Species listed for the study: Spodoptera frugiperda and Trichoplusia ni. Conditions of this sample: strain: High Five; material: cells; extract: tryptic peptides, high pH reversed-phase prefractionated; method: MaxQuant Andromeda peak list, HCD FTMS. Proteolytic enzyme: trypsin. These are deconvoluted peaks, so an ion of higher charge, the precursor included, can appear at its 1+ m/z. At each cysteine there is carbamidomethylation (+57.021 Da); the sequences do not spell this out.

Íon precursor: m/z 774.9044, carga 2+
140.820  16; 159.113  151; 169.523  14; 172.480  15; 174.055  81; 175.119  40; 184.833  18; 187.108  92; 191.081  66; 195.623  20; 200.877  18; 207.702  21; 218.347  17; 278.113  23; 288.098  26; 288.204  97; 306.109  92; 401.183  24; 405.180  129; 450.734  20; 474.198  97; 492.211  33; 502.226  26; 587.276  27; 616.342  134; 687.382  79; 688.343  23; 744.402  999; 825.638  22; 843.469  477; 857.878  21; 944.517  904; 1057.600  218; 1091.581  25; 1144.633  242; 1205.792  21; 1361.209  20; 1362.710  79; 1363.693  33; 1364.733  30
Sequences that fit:
#1 SVW(diox)SLTVGAGAAELR (prob. 0.90)
Formula: C67H109N19O23
Calculated mass: 1547.7944 Da
Mass error: -0.1 ppm
Precursor neutral mass: 1547.794 Da
Residues whose order the peaks leave open: S1-V2, G10-E13
Labelled peaks:
* 175.119 = y(1)
* 288.204 = y(2)
* 616.342 = y(6)
* 687.382 = y(7)
* 744.402 = y(8)
* 843.469 = y(9)
* 944.517 = y(10)
* 1057.600 = y(11)
* 1144.633 = y(12)
* 1362.710 = y(13)
* 187.108 = b(2)
* 405.180 = b(3)
* 492.211 = b(4)
* 474.198 = b(4)-H2O
* 159.113 = a(2)
* 278.113 = W(diox)S-CO internal
* 288.098 = W(diox)S-H2O internal
* 306.109 = W(diox)S internal